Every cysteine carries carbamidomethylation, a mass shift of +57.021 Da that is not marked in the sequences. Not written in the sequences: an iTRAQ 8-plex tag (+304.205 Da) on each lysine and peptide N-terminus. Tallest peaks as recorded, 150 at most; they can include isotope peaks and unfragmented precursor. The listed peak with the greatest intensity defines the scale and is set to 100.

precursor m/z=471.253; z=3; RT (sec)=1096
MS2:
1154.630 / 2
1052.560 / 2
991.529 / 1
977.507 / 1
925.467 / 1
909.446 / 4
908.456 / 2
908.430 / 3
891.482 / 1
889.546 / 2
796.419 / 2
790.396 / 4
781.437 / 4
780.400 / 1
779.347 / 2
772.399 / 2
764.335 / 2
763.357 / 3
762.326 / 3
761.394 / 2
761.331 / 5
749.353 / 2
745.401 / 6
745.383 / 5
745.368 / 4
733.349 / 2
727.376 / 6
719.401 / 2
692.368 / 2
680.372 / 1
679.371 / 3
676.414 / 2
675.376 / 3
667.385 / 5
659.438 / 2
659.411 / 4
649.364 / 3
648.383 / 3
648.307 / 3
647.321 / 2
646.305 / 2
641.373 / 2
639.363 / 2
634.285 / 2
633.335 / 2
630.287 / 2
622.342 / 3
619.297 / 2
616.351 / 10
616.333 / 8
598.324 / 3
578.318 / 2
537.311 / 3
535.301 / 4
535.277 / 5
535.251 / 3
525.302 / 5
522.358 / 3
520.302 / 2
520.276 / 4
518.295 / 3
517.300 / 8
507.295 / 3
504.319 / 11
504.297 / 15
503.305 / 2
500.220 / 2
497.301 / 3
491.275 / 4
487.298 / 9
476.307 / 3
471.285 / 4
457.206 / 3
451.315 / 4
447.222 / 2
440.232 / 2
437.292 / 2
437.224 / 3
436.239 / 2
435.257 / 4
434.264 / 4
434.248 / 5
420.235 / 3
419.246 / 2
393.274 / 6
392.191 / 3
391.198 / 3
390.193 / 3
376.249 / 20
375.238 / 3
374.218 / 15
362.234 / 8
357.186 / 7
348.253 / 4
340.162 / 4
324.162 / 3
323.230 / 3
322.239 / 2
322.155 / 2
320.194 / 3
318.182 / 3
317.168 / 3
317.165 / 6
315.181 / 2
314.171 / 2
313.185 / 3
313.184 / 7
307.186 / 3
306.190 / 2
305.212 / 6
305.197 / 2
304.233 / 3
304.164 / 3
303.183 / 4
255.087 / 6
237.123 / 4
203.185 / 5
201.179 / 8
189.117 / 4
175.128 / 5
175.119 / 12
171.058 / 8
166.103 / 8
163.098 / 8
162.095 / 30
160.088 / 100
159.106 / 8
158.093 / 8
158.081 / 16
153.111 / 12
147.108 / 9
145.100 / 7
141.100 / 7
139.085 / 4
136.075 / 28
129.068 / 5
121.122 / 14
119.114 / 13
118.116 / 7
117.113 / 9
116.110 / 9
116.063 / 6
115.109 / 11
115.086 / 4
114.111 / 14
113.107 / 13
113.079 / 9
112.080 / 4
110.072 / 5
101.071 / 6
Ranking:
1. AQYEEIAQR [high, 99%]
Modified residues: only the fixed ones; Molecular formula: C54[13C]7H98N17[15N]O20; Calculated mass: 1410.7410 Da; Share of listed intensity explained: 31%; Backbone bonds with an ion: 8 of 8; Residues the ladder does not order: none
Peak annotations: 101.071 is immonium Q; 113.107 is reporter; 114.111 is reporter; 115.109 is reporter; 116.110 is reporter; 117.113 is reporter; 118.116 is reporter; 119.114 is reporter; 121.122 is reporter; 136.075 is immonium Y; 158.093 is y1-NH3; 175.119 is y1; 303.183 is y2; 305.212 is cleaved tag; 313.185 is internal-IAQ; 314.171 is internal-EIA; 348.253 is a1; 357.186 is y3-NH3; 374.218 is y3; 376.249 is b1; 476.307 is a2; 487.298 is y4; 598.324 is y5-H2O; 616.333 is y5; 639.363 is a3; 649.364 is b3-H2O; 667.385 is b3; 727.376 is y6-H2O; 745.383 is y6; 796.419 is b4; 908.430 is b5-NH3; 908.456 is y7; 925.467 is b5

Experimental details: The sample analysed here came from Mus musculus. Sample details: material: cultured fibroblast cells; time: 24 h treatment; medium: DMEM with 10% fetal bovine serum; mixed in run: normal NIH-3T3 and Ras-transformed NIH-3T3 cells treated with vehicle (DMSO), geldanamycin, PU-H71 or pochoxime A. The protease used was trypsin. Which instrument? TripleTOF 5600.